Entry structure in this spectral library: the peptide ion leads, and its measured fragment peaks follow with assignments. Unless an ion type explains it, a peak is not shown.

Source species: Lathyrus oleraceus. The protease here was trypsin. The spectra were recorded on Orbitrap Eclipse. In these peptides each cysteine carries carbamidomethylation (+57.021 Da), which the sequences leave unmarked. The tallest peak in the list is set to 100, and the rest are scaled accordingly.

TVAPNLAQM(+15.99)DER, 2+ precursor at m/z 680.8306
101.071 <2> = immonium Q
141.102 <4> = int(AP-CO)
169.098 <3> = int(AP)
173.129 <72> = a2
175.119 <9> = y1
184.109 <3> = int(PN-CO)
200.141 <3> = int(NL-CO)
201.123 <46> = b2
212.103 <29> = int(PN)
228.135 <2> = int(NL)
254.151 <3> = b3-H2O
272.161 <15> = b3
283.140 <6> = int(APN)
304.162 <34> = y2
325.188 <16> = int(PNL)
351.204 <3> = b4-H2O
396.226 <12> = int(APNL)
419.191 <4> = y3
496.729 <4> = y8(2+)
502.229 <4> = y4-CH4SO
513.255 <21> = y9-CH4SO(2+)
524.281 <3> = int(PNLAQ)
536.247 <2> = y9-H2O(2+)
536.742 <13> = y9-NH3(2+)
545.255 <100> = y9(2+)
548.774 <10> = y10-CH4SO(2+)
566.224 <10> = y4
572.260 <8> = y10-NH3(2+)
580.773 <31> = y10(2+)
630.287 <11> = y5-CH4SO
676.272 <2> = y5-H2O
694.285 <27> = y5
701.324 <24> = y6-CH4SO
765.320 <55> = y6
814.406 <12> = y7-CH4SO
878.404 <27> = y7
928.445 <13> = y8-CH4SO
992.447 <27> = y8
1025.501 <46> = y9-CH4SO
1089.499 <56> = y9
1096.536 <21> = y10-CH4SO
1160.535 <22> = y10
Certainty: 99%

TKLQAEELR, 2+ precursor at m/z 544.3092
84.044 <41> = immonium E-H2O
84.081 <17> = immonium K-NH3
86.096 <18> = immonium L/I
101.071 <26> = immonium Q
158.092 <6> = y1-NH3
175.119 <36> = y1
212.140 <6> = b2-H2O
230.150 <24> = b2
271.177 <6> = y2-NH3
288.203 <15> = y2
325.224 <9> = b3-H2O
343.231 <12> = b3
417.247 <5> = y3
493.786 <13> = y8(2+)
546.289 <8> = y4
617.325 <28> = y5
727.373 <7> = y6-H2O
728.357 <6> = y6-NH3
745.385 <41> = y6
858.468 <100> = y7
Certainty: 99%

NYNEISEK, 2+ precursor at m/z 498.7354
84.080 <52> = immonium K-NH3
86.096 <9> = immonium L/I
87.055 <13> = a1
129.102 <74> = y1-H2O
130.086 <45> = y1-NH3
136.075 <65> = immonium Y
147.112 <69> = y1
250.118 <100> = a2
258.145 <11> = y2-H2O
261.087 <13> = b2-NH3
276.158 <7> = y2
278.113 <16> = b2
345.177 <6> = y3-H2O
357.177 <12> = int(NEI)
363.187 <67> = y3
476.271 <30> = y4
587.303 <12> = y5-H2O
605.314 <28> = y5
701.345 <5> = y6-H2O
702.330 <15> = y6-NH3
719.356 <86> = y6
882.419 <13> = y7
Certainty: 99%

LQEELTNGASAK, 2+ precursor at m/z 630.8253
129.102 <3> = y1-H2O
130.086 <2> = y1-NH3
147.113 <4> = y1
214.155 <3> = a2
218.150 <4> = y2
225.124 <22> = b2-NH3
230.114 <2> = int(ASA)
240.098 <2> = int(QE-H2O)
241.082 <5> = int(EE-H2O)
242.150 <43> = b2
258.109 <6> = int(QE)
259.093 <3> = int(EE)
305.182 <12> = y3
354.167 <4> = b3-NH3
369.140 <2> = int(QEE-H2O)
371.193 <10> = b3
372.177 <2> = int(EEL)
376.220 <5> = y4
387.151 <3> = int(QEE)
433.242 <14> = y5
482.227 <1> = b4-H2O
483.209 <3> = b4-NH3
500.237 <6> = b4
530.256 <2> = y6-NH3
547.285 <20> = y6
565.279 <30> = y11-H2O(2+)
574.283 <2> = y11(2+)
622.314 <2> = parent-NH3(2+)
648.333 <45> = y7
743.405 <2> = y8-H2O
761.417 <31> = y8
872.448 <5> = y9-H2O
890.459 <34> = y9
1001.491 <15> = y10-H2O
1002.473 <4> = y10-NH3
1019.501 <100> = y10
1130.533 <13> = y11-NH3
1147.555 <2> = y11
Certainty: 99%

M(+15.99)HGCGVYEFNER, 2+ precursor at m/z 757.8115
110.071 <5> = immonium H
120.080 <2> = immonium F
175.119 <9> = y1
195.088 <3> = int(HG)
221.103 <42> = b2-CH4SO
257.107 <6> = a2
267.092 <3> = b2-H2O
278.125 <7> = b3-CH4SO
285.102 <34> = b2
304.162 <2> = y2
342.123 <8> = b3
401.177 <2> = y3-NH3
418.205 <5> = y3
438.156 <3> = b4-CH4SO
474.159 <3> = a4
502.154 <5> = b4
548.246 <2> = y4-NH3
565.273 <15> = y4
594.245 <6> = b6-CH4SO
630.248 <4> = a6
658.243 <8> = b6
675.288 <3> = y11-H2O(2+)
684.293 <39> = y11(2+)
694.314 <13> = y5
725.812 <44> = parent-CH4SO(2+)
748.809 <5> = parent-H2O(2+)
749.297 <3> = parent-NH3(2+)
821.311 <3> = b7
857.378 <37> = y6
886.350 <3> = b8-CH4SO
950.355 <3> = b8
956.444 <7> = y7
1013.466 <31> = y8
1156.466 <2> = y9-NH3
1173.496 <26> = y9
1212.504 <2> = y10-H2O
1213.495 <3> = y10-NH3
1230.517 <100> = y10
1367.579 <3> = y11
Certainty: 99%